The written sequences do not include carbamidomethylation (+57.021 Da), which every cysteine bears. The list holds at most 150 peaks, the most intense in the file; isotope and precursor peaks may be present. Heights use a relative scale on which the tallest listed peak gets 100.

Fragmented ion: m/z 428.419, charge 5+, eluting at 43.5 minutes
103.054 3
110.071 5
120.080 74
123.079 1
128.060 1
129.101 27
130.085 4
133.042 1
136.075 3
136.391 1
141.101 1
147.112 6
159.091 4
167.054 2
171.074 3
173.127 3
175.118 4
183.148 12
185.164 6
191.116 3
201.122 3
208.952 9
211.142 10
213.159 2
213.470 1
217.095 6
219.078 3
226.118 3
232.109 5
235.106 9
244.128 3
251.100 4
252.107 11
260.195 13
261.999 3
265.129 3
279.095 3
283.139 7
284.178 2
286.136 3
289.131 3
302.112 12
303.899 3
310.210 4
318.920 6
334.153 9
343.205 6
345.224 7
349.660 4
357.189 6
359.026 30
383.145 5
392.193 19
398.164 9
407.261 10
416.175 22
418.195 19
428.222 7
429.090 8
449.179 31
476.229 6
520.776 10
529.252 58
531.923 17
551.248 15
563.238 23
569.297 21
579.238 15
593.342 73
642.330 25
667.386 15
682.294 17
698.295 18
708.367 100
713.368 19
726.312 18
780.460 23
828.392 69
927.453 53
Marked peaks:
- y1, 147.112
- y3, 392.193
- y4, 529.252
- y4(2+), 265.129
- y5, 642.330
- y6, 713.368
- y6(2+), 357.189
- y7, 828.392
- y8, 927.453
- y9(2+), 520.776
- y10(2+), 569.297
- b5, 563.238
- b6, 726.312
- y1-18, 129.101
- y1-17, 130.085
- b3-18, 302.112
- int PL-28, 183.148
- int LV-28, 185.164
- int PL, 211.142
- int LV, 213.159
- int DK, 244.128
- int DY-28, 251.100
- int HN, 252.107
- int DY, 279.095
- int VDA, 286.136
- int PLV, 310.210
- int HNM, 383.145
- int GDKD, 416.175
- immonium H, 110.071
- immonium F, 120.080
- immonium Y, 136.075
Putative peptide: FGDKDYFKPLVDAIHNMK
Conf.: 99%
Share of listed intensity explained: 50% | Bonds covered: 11 of 17 | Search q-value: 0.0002 | Neutral mass: 2137.059 Da | Order not fixed by the main ion series: F1-D5, F7-K8, N16-M17

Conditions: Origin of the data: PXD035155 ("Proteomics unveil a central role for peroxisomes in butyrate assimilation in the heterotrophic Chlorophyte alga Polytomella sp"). Organism of origin: Polytomella sp. SAG 198.80. The sample: strain: SAG 198.80; material: cells; medium: HAP medium with acetate (1 gC/L); time: exponential growth phase. The proteins underwent trypsin digestion. Acquired on Q Exactive HF.